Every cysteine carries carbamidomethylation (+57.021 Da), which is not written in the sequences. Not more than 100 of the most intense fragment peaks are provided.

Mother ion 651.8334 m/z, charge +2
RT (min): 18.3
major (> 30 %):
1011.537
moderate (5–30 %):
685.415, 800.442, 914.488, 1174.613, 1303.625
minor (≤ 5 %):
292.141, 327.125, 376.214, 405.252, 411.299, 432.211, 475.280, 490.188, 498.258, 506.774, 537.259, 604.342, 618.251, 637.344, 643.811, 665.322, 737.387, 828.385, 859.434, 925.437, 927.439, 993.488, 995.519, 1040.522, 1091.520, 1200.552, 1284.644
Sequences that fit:
* GAYPNDPIVTQK	99%
PTMs: none
Mass error: -7.1 ppm
Matched intensity: 81%
Bond coverage: 7 of 11
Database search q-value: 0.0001
Source protein: Tail specific protease domain-containing protein (PDIGIT_LOCUS6652, A0A9W4XIW2)
Protein positions: 362-373
Observed mass: 1301.652 Da
Cleavage: one end was not made by the enzyme
Assignments: int PND = 327.125, y3 = 376.214, y4 = 475.280, int YPND = 490.188, int PNDPI = 537.259, b6 = 618.251, y6 = 685.415, y7 = 800.442, b8 = 828.385, y8 = 914.488, b9 = 927.439, y9 = 1011.537, y10 = 1174.613

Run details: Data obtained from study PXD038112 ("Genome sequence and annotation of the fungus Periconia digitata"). Sample: Periconia digitata. Sample details: strain: Y3 (CNCM I-4278); material: mycelium. Digestion: trypsin. Measurements were performed with timsTOF Pro as the instrument.